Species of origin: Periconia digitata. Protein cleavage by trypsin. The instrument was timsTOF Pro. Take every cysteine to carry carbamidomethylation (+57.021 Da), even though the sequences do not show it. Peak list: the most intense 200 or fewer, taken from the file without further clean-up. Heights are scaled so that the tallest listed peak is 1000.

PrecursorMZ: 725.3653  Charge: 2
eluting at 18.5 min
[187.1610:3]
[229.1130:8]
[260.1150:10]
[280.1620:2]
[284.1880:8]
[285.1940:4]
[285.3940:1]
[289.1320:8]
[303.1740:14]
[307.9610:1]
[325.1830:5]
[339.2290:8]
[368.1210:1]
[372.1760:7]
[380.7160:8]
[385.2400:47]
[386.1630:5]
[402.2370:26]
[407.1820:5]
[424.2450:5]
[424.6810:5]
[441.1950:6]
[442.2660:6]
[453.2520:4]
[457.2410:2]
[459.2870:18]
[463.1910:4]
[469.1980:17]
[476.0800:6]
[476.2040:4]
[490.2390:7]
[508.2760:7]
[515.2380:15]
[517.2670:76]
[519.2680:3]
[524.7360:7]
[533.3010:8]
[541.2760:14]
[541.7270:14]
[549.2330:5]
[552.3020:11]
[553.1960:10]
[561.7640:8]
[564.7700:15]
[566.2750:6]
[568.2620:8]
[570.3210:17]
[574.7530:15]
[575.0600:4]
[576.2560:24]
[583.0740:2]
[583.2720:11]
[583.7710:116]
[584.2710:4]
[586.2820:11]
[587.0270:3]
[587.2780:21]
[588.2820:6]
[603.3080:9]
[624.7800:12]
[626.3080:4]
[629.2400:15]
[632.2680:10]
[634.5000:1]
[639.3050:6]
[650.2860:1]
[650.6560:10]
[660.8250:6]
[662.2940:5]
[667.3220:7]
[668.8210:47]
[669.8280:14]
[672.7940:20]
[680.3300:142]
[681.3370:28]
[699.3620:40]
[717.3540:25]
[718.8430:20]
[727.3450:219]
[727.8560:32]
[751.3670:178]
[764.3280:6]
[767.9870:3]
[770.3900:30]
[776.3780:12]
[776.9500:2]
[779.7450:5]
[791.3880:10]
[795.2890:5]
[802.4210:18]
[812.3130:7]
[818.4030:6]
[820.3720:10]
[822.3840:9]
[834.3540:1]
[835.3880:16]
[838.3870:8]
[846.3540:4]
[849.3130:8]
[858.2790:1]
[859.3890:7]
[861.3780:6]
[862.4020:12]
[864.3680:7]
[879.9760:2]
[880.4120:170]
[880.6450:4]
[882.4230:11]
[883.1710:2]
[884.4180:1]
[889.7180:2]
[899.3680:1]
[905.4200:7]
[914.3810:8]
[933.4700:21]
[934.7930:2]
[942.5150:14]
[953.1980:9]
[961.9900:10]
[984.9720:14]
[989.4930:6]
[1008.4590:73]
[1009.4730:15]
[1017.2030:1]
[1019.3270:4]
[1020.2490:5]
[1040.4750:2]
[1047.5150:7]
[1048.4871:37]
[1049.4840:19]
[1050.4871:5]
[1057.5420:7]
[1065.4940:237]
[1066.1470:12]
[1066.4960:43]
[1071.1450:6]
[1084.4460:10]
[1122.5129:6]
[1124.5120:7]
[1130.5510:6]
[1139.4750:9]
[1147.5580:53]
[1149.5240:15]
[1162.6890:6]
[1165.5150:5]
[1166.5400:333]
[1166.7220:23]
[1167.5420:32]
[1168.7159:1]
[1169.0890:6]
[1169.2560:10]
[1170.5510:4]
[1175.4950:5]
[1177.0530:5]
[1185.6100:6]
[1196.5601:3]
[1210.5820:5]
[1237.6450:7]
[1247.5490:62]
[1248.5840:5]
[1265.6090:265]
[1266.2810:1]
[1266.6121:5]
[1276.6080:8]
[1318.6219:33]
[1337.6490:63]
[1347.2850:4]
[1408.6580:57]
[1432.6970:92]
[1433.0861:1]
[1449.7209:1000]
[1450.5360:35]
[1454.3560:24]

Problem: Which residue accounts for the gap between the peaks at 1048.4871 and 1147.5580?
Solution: Between the peaks lies a gap of 99.0709, matching valine (V), for which the residue mass is 99.0684.

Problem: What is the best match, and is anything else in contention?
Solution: IAVTGQEAYDVQR [0.99]

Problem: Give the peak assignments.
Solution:
1449.72,p+
1166.54,y10+
1265.61,y11+
1065.49,y9+
751.37,y6+
880.41,y7+
680.33,y5+
583.77,y10++
517.27,y4+
1008.46,y8+
1147.56,b11+
668.82,y12++
385.24,b4+
1066.50,y9+ isotope
699.36,b7+
1048.49,b10+
1318.62,y12-H2O+
1167.54,y10+ isotope
770.39,b8+
681.34,y5+ isotope
402.24,y3+
933.47,b9+
1049.48,b10+ isotope
570.32,b6+
1149.52,y10-NH3+
303.17,y2+
862.40,y7-H2O+
624.78,y11-NH3++
552.30,b6-H2O+
524.74,y9-NH3++
442.27,b5+
386.16,internal-GQEA
1050.49,b10+ 2nd isotope
1248.58,y11-NH3+
424.25,b5-H2O+
1266.61,y11+ isotope
584.27,y10++ isotope

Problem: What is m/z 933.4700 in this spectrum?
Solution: m/z 933.4700 is b9+: the first 9 residues (IAVTGQEAY), charge 1+.